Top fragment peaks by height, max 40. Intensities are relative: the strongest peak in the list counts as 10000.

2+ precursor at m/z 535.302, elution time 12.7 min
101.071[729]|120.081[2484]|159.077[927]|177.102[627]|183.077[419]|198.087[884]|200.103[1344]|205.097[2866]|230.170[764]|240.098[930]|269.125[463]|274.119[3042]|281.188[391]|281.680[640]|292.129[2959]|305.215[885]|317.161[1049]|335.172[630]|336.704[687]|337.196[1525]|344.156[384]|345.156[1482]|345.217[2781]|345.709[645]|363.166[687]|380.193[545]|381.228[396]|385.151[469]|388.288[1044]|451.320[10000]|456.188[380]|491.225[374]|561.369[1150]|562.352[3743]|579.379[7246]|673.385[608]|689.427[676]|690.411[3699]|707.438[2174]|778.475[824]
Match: FGSAQQK[TMTpro] [firm]
Theoretical neutral mass: 1068.5888 Da; Share of listed intensity explained: 78%; Bond coverage: 5 of 6; Protein's organism: Mus musculus; Precursor neutral mass: 1068.589 Da; Residues the ladder does not order: F1-G2
Annotation: 101.071 = imm Q, 120.081 = imm F, 159.077 = internal-SA, 177.102 = a2, 200.103 = internal-AQ, 205.097 = b2, 274.119 = b3-H2O, 292.129 = b3, 305.215 = tag ion, 335.172 = a4, 344.156 = internal-GSAQ, 345.156 = b4-H2O, 363.166 = b4, 381.228 = y4-NH3^2+, 451.320 = y1, 491.225 = b5, 561.369 = y2-H2O, 562.352 = y2-NH3, 579.379 = y2, 689.427 = y3-H2O, 690.411 = y3-NH3, 707.438 = y3, 778.475 = y4

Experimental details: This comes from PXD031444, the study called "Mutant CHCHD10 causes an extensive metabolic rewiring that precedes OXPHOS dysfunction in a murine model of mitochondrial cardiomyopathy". The sample derives from Mus musculus. Conditions of this sample: material: heart. Peptides were generated by digestion with trypsin. Mass spectrometer Orbitrap Fusion Lumos, fragmentation HCD.